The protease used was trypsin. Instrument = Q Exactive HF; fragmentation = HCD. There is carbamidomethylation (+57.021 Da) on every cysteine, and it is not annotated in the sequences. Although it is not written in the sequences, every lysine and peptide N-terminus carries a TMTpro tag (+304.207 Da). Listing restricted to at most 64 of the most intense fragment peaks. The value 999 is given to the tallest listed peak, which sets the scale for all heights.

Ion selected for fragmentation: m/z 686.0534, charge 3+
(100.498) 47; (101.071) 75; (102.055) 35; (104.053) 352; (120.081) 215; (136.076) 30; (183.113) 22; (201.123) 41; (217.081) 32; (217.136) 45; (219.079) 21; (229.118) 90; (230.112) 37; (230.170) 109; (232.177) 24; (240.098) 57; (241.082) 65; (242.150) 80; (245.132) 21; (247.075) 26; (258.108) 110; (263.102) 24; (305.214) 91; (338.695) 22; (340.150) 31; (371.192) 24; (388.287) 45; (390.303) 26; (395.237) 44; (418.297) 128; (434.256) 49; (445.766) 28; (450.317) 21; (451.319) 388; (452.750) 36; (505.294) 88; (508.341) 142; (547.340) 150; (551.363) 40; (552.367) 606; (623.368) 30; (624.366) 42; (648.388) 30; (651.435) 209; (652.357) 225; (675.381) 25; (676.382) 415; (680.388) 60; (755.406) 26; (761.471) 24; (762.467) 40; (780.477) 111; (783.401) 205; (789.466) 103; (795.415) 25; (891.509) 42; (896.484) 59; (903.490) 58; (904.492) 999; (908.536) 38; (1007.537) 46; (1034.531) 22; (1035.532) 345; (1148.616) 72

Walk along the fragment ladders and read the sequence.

Precursor m/z = 686.0534, charge = 3+, neutral mass = 2055.138 Da.

With water plus a proton (19.018) as the starting point, the y ladder from the C-terminus reads:
y1 451.319: +432.301 = K(+304.21)
y2 552.367: +101.048 = T
y3 651.435: +99.068 = V
y4 780.477: +129.042 = E
y5 908.536: +128.059 = Q
From the final y ion to the full peptide (MH+): 1147.61 = an open gap

Stepping through the b ions from the N-terminus, beginning from a proton (1.007):
b1 418.297: +417.290 = L/I with the terminal +304.21
b2 547.340: +129.043 = E
b3 676.382: +129.042 = E
b4 789.466: +113.084 = L/I
b5 904.492: +115.026 = D
b6 1035.532: +131.040 = M
b7 1148.616: +113.084 = L/I

Peptide match LEEIDMLQEVTK; calc. mass 2055.142 Da. These steps cannot tell L from I.

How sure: high
Fragment matches:
904.492	b5
552.367	y2
676.382	b3
451.319	y1
104.053	imm M
1035.532	b6
651.435	y3
547.340	b2
418.297	b1
780.477	y4
258.108	internal-QE
789.466	b4
305.214	tag ion
229.118	internal-ID
242.150	internal-LQ
101.071	imm Q
1148.616	b7
240.098	internal-QE-H2O
1007.537	a6
217.136	internal-ML-CO
891.509	y5-NH3
201.123	internal-VT
762.467	y4-H2O
908.536	y5
230.112	internal-QE-CO
102.055	imm E
648.388	a3
445.766	y5-H2O^2
247.075	internal-DM
390.303	a1
755.406	y10^2
371.192	internal-LQE
761.471	a4
183.113	internal-VT-H2O
245.132	internal-ML
219.079	internal-DM-CO
Probably co-isolated: EAFMLFDTDGDGK/3 at m/z 685.35, with b2 505.294, y2 508.341, y3 623.368, b3 652.357, y4 680.388, b4 783.401, y5 795.415, b5 896.484